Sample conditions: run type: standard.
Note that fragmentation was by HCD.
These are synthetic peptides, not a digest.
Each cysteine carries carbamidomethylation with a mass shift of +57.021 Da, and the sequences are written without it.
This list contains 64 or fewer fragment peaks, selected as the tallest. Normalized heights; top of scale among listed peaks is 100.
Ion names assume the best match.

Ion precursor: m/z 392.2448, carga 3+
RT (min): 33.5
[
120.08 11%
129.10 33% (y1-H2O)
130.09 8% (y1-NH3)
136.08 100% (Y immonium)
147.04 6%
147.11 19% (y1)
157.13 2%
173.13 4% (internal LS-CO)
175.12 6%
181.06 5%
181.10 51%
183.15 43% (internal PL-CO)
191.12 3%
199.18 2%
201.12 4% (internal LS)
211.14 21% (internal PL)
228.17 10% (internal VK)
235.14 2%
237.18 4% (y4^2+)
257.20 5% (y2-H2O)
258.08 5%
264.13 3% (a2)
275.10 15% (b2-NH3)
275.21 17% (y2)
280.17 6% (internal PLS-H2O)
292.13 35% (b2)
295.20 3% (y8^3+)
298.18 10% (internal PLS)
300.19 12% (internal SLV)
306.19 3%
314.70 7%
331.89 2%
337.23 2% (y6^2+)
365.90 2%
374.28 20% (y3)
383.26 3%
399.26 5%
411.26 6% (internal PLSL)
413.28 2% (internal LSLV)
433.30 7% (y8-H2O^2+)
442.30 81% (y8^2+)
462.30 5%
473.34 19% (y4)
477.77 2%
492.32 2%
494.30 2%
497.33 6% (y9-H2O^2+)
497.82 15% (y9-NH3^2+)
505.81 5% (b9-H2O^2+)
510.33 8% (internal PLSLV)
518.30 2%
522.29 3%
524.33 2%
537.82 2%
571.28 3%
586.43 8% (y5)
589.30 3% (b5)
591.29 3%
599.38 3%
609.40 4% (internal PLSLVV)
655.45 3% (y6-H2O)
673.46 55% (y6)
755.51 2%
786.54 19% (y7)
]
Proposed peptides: {"YQPLSLVVKK": 0.99}
Modifications: none; Elemental formula: C56H95N13O14; Calculated monoisotopic mass: 1173.7121 Da; Neutral mass: 1173.713 Da; Order not fixed by the main ion series: Y1-Q2